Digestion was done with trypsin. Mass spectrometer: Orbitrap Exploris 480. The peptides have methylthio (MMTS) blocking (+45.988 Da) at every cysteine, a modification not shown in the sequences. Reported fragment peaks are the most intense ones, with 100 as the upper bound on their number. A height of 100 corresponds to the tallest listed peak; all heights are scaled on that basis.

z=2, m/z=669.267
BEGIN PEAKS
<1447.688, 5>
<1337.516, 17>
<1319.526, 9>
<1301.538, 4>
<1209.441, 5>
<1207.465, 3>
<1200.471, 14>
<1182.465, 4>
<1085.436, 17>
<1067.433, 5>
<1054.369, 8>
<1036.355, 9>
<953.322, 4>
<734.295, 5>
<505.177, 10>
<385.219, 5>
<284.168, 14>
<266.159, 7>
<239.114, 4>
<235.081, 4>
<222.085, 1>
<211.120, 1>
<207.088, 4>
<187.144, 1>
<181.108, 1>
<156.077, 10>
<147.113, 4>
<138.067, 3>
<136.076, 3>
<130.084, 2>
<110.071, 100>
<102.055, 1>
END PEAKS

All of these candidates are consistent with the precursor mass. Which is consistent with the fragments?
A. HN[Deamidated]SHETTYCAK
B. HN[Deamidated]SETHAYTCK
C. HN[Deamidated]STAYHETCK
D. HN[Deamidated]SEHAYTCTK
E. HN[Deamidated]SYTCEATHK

HN[Deamidated]SYTCEATHK, option E. Matched b and y ions stand at 3 for A, 3 for B, 3 for C, 3 for D and 8 for E.

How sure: 0.99
Peak annotations: 102.055 (imm E), 110.071 (imm H), 136.076 (imm Y), 147.113 (y1+), 211.120 (internal-TH-CO), 235.081 (b2-H2O+), 239.114 (internal-TH), 266.159 (y2-H2O+), 284.168 (y2+), 385.219 (y3+), 734.295 (y6+), 953.322 (b8+), 1036.355 (b9-H2O+), 1054.369 (b9+), 1067.433 (y9-H2O+), 1085.436 (y9+), 1182.465 (y10-H2O+), 1200.471 (y10+), 1337.516 (prec+)